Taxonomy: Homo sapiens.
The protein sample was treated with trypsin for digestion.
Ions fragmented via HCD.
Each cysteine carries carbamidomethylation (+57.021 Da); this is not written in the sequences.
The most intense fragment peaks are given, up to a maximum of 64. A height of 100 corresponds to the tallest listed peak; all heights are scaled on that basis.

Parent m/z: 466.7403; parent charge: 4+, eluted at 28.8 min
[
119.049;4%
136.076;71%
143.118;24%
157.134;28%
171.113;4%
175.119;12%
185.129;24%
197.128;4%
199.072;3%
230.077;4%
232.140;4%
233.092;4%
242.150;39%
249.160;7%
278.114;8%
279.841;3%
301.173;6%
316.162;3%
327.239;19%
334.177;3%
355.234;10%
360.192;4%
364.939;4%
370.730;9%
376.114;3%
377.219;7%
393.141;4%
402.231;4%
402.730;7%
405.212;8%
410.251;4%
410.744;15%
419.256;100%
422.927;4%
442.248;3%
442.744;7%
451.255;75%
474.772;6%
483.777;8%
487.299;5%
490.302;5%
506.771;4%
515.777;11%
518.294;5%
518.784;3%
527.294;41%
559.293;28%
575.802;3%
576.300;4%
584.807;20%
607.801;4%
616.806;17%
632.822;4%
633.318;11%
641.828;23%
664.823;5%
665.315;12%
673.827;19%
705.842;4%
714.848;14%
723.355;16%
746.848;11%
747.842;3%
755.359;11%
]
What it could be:
1. IAGLYNDSEPPRKTM[Oxidation]R, probability 99%
Modifications: oxidation on M15
Calculated monoisotopic mass: 1862.9309 Da
Share of listed intensity explained: 85%
Protein: SAGA-associated factor 29 (SGF29, Q96ES7)
Residues: 100-115
Residues whose order the peaks leave open: I1-A2, P11-M15
Assignments:
[
119.049;4% = ?
136.076;71% = immonium Y
143.118;24% = int. GL-CO
157.134;28% = a2
171.113;4% = int. GL
175.119;12% = y1
185.129;24% = b2
197.128;4% = ?
199.072;3% = ?
230.077;4% = int. ND
232.140;4% = ?
233.092;4% = ?
242.150;39% = b3
249.160;7% = ?
278.114;8% = int. YN
279.841;3% = ?
301.173;6% = y7^3+
316.162;3% = ?
327.239;19% = a4
334.177;3% = int. GLY
355.234;10% = b4
360.192;4% = ?
364.939;4% = ?
370.730;9% = y6-CH4SO^2+
376.114;3% = ?
377.219;7% = ?
393.141;4% = int. YND
402.231;4% = ?
402.730;7% = y6^2+
405.212;8% = int. AGLY
410.251;4% = ?
410.744;15% = ?
419.256;100% = y7-CH4SO^2+
422.927;4% = ?
442.248;3% = y7-H2O^2+
442.744;7% = y7-NH3^2+
451.255;75% = y7^2+
474.772;6% = ?
483.777;8% = y8-CH4SO^2+
487.299;5% = y4-CH4SO
490.302;5% = a5
506.771;4% = y8-H2O^2+
515.777;11% = y8^2+
518.294;5% = b5
518.784;3% = ?
527.294;41% = y9-CH4SO^2+
559.293;28% = y9^2+
575.802;3% = ?
576.300;4% = ?
584.807;20% = y10-CH4SO^2+
607.801;4% = y10-H2O^2+
616.806;17% = y10^2+
632.822;4% = ?
633.318;11% = ?
641.828;23% = y11-CH4SO^2+
664.823;5% = y11-H2O^2+
665.315;12% = y11-NH3^2+
673.827;19% = y11^2+
705.842;4% = ?
714.848;14% = ?
723.355;16% = y12-CH4SO^2+
746.848;11% = y12-NH3^2+
747.842;3% = ?
755.359;11% = y12^2+
]